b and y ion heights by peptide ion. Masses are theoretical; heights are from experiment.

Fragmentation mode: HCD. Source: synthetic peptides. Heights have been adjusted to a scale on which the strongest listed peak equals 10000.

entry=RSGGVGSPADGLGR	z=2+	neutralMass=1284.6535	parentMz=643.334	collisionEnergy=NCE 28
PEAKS
175.119; 654 (y1) | 232.140; 148 (y2) | 402.246; 10000 (y4) | 514.273; 175 (b6) | 601.305; 574 (b7) | 685.363; 218 (y7) |
698.358; 153 (b8) | 769.395; 262 (b9) | 829.416; 254 (y9) | 884.422; 7798 (b10) | 941.444; 473 (b11) | 1042.528; 219 (y12) |
1054.528; 609 (b12) | 1111.549; 469 (b13) | 1129.560; 912 (y13)
$$$$

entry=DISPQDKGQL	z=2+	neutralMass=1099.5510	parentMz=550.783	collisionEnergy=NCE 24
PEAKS
132.102; 1060 (y1) | 229.118; 4253 (b2) | 260.160; 139 (y2) | 316.150; 3586 (b3) | 344.685; 164 (y6²⁺) | 393.211; 8745 (y7²⁺) |
421.206; 77 (b8²⁺) | 436.727; 10000 (y8²⁺) | 445.277; 182 (y4) | 485.235; 1436 (b9²⁺) | 541.262; 131 (b5) | 560.304; 408 (y5) |
656.289; 71 (b6) | 688.362; 478 (y6) | 785.415; 6309 (y7) | 841.405; 417 (b8) | 872.447; 5127 (y8) | 969.464; 1500 (b9)
$$$$

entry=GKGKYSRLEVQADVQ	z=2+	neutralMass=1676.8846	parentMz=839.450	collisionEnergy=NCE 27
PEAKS
147.076; 2198 (y1) | 186.124; 742 (b2) | 246.145; 1195 (y2) | 361.172; 207 (y3) | 371.240; 429 (b4) | 432.209; 533 (y4) |
534.303; 244 (b5) | 559.819; 144 (b10²⁺) | 560.267; 586 (y5) | 623.849; 1173 (b11²⁺) | 659.367; 1638 (b12²⁺) | 716.881; 8569 (b13²⁺) |
746.891; 544 (y13²⁺) | 766.415; 10000 (b14²⁺) | 777.437; 183 (b7) | 890.521; 173 (b8) | 1019.563; 912 (b9) | 1057.564; 115 (y9) |
1118.632; 1213 (b10) | 1144.596; 465 (y10) | 1246.690; 1056 (b11) | 1307.659; 763 (y11) | 1317.727; 600 (b12) | 1432.754; 1477 (b13) |
1435.754; 122 (y12) | 1492.775; 351 (y13) | 1531.823; 848 (b14)
$$$$

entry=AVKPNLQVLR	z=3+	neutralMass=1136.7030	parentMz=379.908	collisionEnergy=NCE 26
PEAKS
144.605; 16 (y2²⁺) | 171.113; 1488 (b2) | 175.119; 1481 (y1) | 194.139; 172 (y3²⁺) | 255.655; 117 (b5²⁺) | 258.169; 150 (y4²⁺) |
288.203; 2466 (y2) | 299.208; 195 (b3) | 312.197; 515 (b6²⁺) | 314.711; 243 (y5²⁺) | 371.732; 10 (y6²⁺) | 376.227; 206 (b7²⁺) |
387.271; 7583 (y3) | 396.261; 52 (b4) | 420.259; 2148 (y7²⁺) | 425.761; 15 (b8²⁺) | 482.303; 39 (b9²⁺) | 484.306; 10000 (y8²⁺) |
510.303; 2966 (b5) | 515.330; 4045 (y4) | 533.840; 900 (y9²⁺) | 623.388; 887 (b6) | 628.414; 398 (y5) | 742.457; 360 (y6) |
751.446; 242 (b7) | 839.510; 1874 (y7) | 850.515; 27 (b8)
$$$$

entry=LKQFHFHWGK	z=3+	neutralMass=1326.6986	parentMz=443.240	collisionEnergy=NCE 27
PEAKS
147.113; 3098 (y1) | 204.134; 2101 (y2) | 242.186; 1316 (b2) | 264.140; 575 (y4²⁺) | 327.690; 749 (b5²⁺) | 337.674; 1197 (y5²⁺) |
370.245; 931 (b3) | 390.214; 4580 (y3) | 406.204; 3796 (y6²⁺) | 479.738; 1978 (y7²⁺) | 517.313; 480 (b4) | 527.273; 5854 (y4) |
543.767; 5464 (y8²⁺) | 562.793; 1023 (b8²⁺) | 591.304; 865 (b9²⁺) | 607.815; 10000 (y9²⁺) | 654.372; 1016 (b5) | 674.341; 2600 (y5) |
811.400; 1915 (y6) | 938.500; 389 (b7)
$$$$